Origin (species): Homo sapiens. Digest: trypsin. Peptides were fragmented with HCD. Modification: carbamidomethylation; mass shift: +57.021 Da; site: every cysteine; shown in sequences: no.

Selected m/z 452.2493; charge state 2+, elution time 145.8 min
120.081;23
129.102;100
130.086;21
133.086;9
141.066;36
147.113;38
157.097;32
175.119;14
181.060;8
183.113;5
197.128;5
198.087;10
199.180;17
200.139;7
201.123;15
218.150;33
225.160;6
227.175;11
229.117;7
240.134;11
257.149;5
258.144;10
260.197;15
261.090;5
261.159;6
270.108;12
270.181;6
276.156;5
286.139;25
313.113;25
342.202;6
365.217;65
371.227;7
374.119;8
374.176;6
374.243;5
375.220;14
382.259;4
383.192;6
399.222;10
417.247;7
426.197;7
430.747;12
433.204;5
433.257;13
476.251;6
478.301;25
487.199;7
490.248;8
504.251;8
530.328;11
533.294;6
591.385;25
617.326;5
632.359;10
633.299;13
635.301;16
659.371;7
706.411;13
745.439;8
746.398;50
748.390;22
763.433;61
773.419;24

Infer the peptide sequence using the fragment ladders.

Taking the precursor at m/z 452.2493 with its charge of 2+, we get a neutral mass of 902.484 Da.

From a start of water plus a proton (19.018), the y ions read from the C-terminal end:
y1 147.113: +128.095 = K
y2 218.150: +71.037 = A
y3 365.217: +147.067 = F
y4 478.301: +113.084 = L/I
y5 591.385: +113.084 = L/I
y6 706.411: +115.026 = D
y7 763.433: +57.022 = G
MH+ exceeds the last y ion by 140.06, corresponding to P with the terminal +43.01

b ions in order from the N-terminus, measured from a proton (1.007):
b1 141.066: +140.059 = P with the terminal +43.01
b2 198.087: +57.021 = G
b3 313.113: +115.026 = D
b4 426.197: +113.084 = L/I

The peptide (carb)-PGDLIFAK is the match, with a theoretical mass of 902.486 Da. The masses do not tell L from I, so that choice is not read from the ladders.

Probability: 99%
Assigned peaks: 120.081 = imm F, 129.102 = y1-H2O+, 130.086 = y1-NH3+, 141.066 = b1+, 147.113 = y1+, 198.087 = b2+, 199.180 = internal-LI-CO, 200.139 = y2-H2O+, 201.123 = y2-NH3+, 218.150 = y2+, 227.175 = internal-LI, 229.117 = internal-DL, 261.159 = internal-IF, 286.139 = internal-GDL, 313.113 = b3+, 342.202 = internal-DLI, 365.217 = y3+, 374.243 = internal-LIF, 399.222 = internal-GDLI, 426.197 = b4+, 478.301 = y4+, 591.385 = y5+, 706.411 = y6+, 763.433 = y7+